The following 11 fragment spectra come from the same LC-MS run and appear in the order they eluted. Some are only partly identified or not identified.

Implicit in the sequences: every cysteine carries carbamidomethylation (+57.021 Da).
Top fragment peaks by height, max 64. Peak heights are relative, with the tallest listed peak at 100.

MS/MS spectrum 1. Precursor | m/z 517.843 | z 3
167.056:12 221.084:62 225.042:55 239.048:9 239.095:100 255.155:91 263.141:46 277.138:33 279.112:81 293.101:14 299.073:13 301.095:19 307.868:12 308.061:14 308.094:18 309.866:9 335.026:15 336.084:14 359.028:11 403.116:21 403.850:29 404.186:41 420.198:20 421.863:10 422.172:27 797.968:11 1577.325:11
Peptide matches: none found

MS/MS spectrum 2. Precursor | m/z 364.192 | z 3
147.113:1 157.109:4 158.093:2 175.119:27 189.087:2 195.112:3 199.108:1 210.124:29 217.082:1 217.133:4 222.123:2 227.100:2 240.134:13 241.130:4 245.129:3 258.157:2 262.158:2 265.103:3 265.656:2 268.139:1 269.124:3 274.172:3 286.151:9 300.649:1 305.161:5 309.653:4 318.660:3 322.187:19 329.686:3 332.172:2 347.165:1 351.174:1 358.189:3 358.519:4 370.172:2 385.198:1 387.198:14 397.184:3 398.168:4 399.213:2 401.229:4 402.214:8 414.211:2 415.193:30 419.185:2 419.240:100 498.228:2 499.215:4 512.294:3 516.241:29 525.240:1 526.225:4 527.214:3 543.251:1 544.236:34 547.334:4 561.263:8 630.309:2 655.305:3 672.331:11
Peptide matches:
1. REEEKPFR - 99%
Modifications: none | Molecular formula: C47H75N15O15
Assigned peaks: 419.240 y3, 544.236 b4, 415.193 b3, 516.241 a4, 210.124 y3(2+), 175.119 y1, 322.187 y2, 387.198 a3, 672.331 b5, 286.151 b2, 402.214 y3-NH3, 305.161 y2-NH3, 358.519 precursor-NH3(3+), 526.225 b4-H2O, 157.109 y1-H2O, 401.229 y3-H2O, 217.133 PF-CO internal, 547.334 y4, 398.168 b3-NH3, 527.214 b4-NH3, 358.189 precursor-H2O(3+), 329.686 y5-H2O(2+), 274.172 y4(2+), 245.129 PF internal, 269.124 b2-NH3, 397.184 b3-H2O, 655.305 b5-NH3, 158.093 y1-NH3, 258.157 a2, 265.656 y4-NH3(2+), 385.198 b6(2+), 268.139 b2-H2O

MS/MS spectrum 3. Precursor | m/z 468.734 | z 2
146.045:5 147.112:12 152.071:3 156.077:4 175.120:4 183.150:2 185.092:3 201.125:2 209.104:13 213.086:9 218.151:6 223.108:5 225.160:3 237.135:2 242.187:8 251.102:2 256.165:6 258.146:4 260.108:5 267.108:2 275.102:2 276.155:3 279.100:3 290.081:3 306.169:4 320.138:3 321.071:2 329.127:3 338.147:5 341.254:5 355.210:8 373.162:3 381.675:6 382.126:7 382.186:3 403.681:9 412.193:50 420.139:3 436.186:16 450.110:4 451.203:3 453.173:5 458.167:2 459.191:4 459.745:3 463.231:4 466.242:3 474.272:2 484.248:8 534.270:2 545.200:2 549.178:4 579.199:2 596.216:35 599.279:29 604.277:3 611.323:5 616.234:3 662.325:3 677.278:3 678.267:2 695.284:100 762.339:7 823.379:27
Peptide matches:
1. IKVCCEK - 99%
Modifications: only the fixed ones | Molecular formula: C38H69N11O12S2 | Organism: Mus musculus
Assigned peaks: 695.284 y5, 412.193 y6(2+), 596.216 y4, 823.379 y6, 436.186 y3, 147.112 y1, 403.681 y6-NH3(2+), 242.187 b2, 341.254 b3, 260.108 VC internal, 258.146 y2-H2O, 549.178 VCCE internal, 450.110 CCE internal, 276.155 y2, 290.081 CE internal, 420.139 VCC internal, 677.278 y5-H2O, 225.160 b2-NH3, 321.071 CC internal

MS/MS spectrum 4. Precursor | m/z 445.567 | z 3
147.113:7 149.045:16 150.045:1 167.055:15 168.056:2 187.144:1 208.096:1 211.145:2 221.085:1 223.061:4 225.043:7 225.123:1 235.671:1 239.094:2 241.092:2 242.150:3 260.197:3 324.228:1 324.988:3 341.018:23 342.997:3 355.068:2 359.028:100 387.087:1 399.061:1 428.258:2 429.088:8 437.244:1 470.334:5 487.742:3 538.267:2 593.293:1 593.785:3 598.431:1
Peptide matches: no confident match

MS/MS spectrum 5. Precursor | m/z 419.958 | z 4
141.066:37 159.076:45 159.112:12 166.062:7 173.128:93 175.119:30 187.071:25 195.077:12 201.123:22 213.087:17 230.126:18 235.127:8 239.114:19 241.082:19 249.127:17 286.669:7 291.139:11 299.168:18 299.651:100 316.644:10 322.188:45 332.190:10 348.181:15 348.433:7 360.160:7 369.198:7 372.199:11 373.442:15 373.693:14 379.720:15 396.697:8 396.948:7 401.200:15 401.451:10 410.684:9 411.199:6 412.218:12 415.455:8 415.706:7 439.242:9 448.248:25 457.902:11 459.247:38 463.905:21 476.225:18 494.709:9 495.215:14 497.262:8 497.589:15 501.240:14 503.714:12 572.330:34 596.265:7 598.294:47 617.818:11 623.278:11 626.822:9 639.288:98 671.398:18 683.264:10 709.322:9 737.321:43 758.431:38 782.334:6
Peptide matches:
1. GETHEEVHSVLHFR - 99%
Modifications: none | Molecular formula: C73H109N23O23 | Organism: Mus musculus
Assigned peaks: 159.076 a2, 322.188 y2, 459.247 y3, 758.431 y6, 572.330 y4, 175.119 y1, 448.248 y7(2+), 187.071 b2, 463.905 y11(3+), 230.126 y3(2+), 299.168 y7(3+), 671.398 y5, 379.720 y6(2+), 497.589 y12(3+), 373.442 y12(4+), 348.181 y11(4+), 373.693 y12(4+)+i, 503.714 b9(2+), 617.818 y10-H2O(2+), 683.264 b6, 332.190 y8(3+), 494.709 b9-H2O(2+), 626.822 y10(2+), 439.242 y7-H2O(2+), 415.455 precursor-H2O(4+), 348.433 y11(4+)+i, 286.669 y4(2+), 415.706 precursor-NH3(4+), 782.334 b7

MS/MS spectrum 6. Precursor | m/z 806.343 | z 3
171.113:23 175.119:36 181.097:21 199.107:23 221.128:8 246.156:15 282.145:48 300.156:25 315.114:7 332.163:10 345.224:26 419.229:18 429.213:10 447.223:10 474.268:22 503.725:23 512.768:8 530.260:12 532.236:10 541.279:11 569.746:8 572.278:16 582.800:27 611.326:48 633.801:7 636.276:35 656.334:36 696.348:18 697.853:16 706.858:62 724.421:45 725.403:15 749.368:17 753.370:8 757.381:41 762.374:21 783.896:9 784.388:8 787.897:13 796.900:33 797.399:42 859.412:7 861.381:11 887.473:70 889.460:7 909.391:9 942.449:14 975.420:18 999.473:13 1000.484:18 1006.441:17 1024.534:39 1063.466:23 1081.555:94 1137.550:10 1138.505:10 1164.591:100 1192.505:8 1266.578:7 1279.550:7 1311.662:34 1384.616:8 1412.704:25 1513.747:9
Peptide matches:
1. KEDSCQLNYSEGPCLGM[Oxidation]QER - 99%
Modifications: oxidation on M17 | Molecular formula: C96H153N29O38S3 | Organism: Mus musculus
Assigned peaks: 175.119 y1, 636.276 y5, 1063.466 y9, 503.725 y8(2+), 975.420 b8, 749.368 y6, 1006.441 y8, 572.278 y5-CH4SO, 942.449 y8-CH4SO, 999.473 y9-CH4SO, 861.381 b7, 532.236 y9(2+), 909.391 y7, 1192.505 y10, 569.746 b9(2+), 1279.550 y11

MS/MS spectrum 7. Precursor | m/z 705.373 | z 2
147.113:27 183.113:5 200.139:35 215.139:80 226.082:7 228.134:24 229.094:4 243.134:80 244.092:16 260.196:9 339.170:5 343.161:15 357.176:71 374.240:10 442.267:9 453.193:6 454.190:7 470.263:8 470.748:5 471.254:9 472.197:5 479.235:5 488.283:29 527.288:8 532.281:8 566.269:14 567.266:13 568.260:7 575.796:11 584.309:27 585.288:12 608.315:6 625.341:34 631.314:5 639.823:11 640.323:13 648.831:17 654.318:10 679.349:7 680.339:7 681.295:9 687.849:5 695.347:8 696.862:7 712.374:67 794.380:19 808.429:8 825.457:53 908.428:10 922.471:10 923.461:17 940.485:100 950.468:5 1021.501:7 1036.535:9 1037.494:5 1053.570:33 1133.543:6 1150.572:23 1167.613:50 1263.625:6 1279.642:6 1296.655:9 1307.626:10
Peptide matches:
1. LENLDLSHNNLK - 99%
Modifications: none | Molecular formula: C60H100N18O21 | Organism: Mus musculus
Assigned peaks: 940.485 y8, 243.134 b2, 215.139 a2, 357.176 b3, 712.374 y6, 825.457 y7, 1167.613 y10, 200.139 NL-CO internal, 625.341 y5, 1053.570 y9, 488.283 y4, 584.309 y10(2+), 147.113 y1, 228.134 NL internal, 648.831 y11(2+), 923.461 y8-NH3, 244.092 EN internal, 343.161 NLD internal, 640.323 y11-NH3(2+), 567.266 b10-NH3(2+), 585.288 b5, 639.823 y11-H2O(2+), 575.796 y10-NH3(2+), 922.471 b8, 374.240 y3, 471.254 y4-NH3, 260.196 y2, 442.267 a4, 1036.535 y9-NH3, 1296.655 y11, 695.347 y6-NH3, 527.288 y9(2+), 808.429 y7-NH3, 470.263 b4, 696.862 precursor-NH3(2+), 568.260 b5-NH3, 226.082 EN-H2O internal, 608.315 y5-NH3, 1263.625 b11, 339.170 b3-H2O, 470.748 y8(2+), 479.235 HNNL internal, 229.094 NN internal

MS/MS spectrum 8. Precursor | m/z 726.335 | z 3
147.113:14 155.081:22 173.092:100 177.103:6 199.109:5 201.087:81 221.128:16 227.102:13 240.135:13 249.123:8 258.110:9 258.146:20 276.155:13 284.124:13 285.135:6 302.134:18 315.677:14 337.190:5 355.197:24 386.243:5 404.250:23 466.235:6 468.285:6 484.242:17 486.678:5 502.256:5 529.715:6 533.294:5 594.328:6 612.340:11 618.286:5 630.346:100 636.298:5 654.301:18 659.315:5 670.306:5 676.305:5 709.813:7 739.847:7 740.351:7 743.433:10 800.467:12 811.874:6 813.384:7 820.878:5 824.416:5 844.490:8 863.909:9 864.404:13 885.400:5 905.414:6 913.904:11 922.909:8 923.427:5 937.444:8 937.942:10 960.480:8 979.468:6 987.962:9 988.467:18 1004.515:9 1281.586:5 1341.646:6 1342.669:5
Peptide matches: no peptide assigned

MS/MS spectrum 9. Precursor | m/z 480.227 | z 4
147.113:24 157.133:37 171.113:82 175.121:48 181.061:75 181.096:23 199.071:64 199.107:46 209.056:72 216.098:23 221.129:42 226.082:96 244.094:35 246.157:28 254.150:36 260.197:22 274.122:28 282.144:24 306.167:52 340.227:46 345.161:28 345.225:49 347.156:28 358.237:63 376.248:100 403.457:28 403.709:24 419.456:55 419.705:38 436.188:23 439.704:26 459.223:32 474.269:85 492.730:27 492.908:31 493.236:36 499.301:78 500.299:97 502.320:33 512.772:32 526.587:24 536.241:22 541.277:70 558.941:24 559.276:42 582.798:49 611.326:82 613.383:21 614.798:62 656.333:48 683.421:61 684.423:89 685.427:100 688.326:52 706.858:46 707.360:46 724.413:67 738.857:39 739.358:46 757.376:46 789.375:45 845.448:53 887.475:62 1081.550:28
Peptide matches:
1. ENPTTFM[Oxidation]GHYLHEVAR - 99%
Modifications: oxidation on M7 | Molecular formula: C84H124N24O26S | Organism: Mus musculus
Assigned peaks: 226.082 b2-H2O, 474.269 y4, 611.326 y5, 541.277 y9(2+), 724.413 y6, 887.475 y7, 614.798 y10(2+), 419.456 y14(4+), 688.326 y11(2+), 306.167 y5(2+), 345.225 y3, 582.798 y10-CH4SO(2+), 656.333 y11-CH4SO(2+), 175.121 y1, 707.360 y12-CH4SO(2+)+i, 739.358 y12(2+)+i, 706.858 y12-CH4SO(2+), 789.375 y13(2+), 559.276 y14(3+)+i, 738.857 y12(2+), 419.705 y14(4+)+i, 244.094 b2, 512.772 y8(2+), 459.223 y11(3+), 492.908 y12(3+), 246.157 y2, 1081.550 y9, 558.941 y14(3+), 526.587 y13(3+), 216.098 a2

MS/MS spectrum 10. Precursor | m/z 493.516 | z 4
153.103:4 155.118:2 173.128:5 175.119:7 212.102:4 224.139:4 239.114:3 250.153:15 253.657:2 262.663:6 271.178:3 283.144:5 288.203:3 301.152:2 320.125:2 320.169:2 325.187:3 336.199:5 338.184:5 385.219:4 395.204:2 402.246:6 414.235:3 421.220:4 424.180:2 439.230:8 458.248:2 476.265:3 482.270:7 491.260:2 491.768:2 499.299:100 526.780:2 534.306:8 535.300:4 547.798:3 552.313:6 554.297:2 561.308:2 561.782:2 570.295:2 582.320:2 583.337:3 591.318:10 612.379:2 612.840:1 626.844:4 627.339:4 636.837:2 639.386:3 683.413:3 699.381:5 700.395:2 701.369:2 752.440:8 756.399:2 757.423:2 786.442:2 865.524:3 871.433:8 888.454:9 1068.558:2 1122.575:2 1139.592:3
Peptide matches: no reliable match

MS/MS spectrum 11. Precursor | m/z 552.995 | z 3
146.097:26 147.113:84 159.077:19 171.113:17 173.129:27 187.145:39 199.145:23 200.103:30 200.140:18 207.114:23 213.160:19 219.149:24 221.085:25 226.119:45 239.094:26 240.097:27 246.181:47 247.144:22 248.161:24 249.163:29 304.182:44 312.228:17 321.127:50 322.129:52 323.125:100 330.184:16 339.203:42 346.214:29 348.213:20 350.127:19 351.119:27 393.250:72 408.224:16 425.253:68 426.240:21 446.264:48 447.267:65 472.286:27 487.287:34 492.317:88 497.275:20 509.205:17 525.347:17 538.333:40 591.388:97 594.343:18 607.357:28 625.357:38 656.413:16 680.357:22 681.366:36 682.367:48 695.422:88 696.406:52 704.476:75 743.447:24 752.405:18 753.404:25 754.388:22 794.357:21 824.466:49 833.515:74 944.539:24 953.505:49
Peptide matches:
1. KAPQLSAQELVVFVK - 99%
Modifications: none | Molecular formula: C77H129N19O21 | Organism: Mus musculus
Assigned peaks: 591.388 y5, 492.317 y4, 147.113 y1, 704.476 y6, 833.515 y7, 393.250 y3, 425.253 b4, 696.406 b7, 953.505 b9, 824.466 b8, 246.181 y2, 226.119 PQ internal, 304.182 b6-H2O(2+), 339.203 PQL internal, 538.333 b5, 200.103 AQ internal, 346.214 VVF internal, 607.357 b6-H2O, 472.286 y8-H2O(2+), 944.539 y8-NH3, 219.149 VF-CO internal, 199.145 VV internal, 247.144 VF internal, 497.275 PQLSA internal, 159.077 SA internal, 213.160 LV internal, 200.140 b2, 312.228 LVV internal, 408.224 b4-NH3

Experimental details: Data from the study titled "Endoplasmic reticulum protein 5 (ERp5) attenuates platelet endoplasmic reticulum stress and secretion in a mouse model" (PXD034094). Sample from Mus musculus. The study asks how loss of the intracellular protein disulphide isomerase ERp5 (Pdia6) affects platelet ER stress and secretion, using mice with a platelet-specific ERp5 knockout (Pf4Cre+/ERp5fl/fl) and wild-type controls. Platelet lysates and thrombin-activated releasates were profiled by label-free proteomics. Washed mouse platelets stimulated with thrombin (0.5 U/ml, 5 min); releasate and pellet lysed in SDC, reduced, alkylated, trypsin-digested, StageTip cleanup; nanoLC C18 50 cm, 70 min gradient, Orbitrap DDA top-20 HCD. Conditions of this sample: genotype: wild type; material: platelet releasate; treatment: thrombin 0.5 U/ml; time: 5 min; sex: male. The digest was prepared with trypsin. Spectra were acquired by HCD fragmentation; the instrument was Q Exactive HF.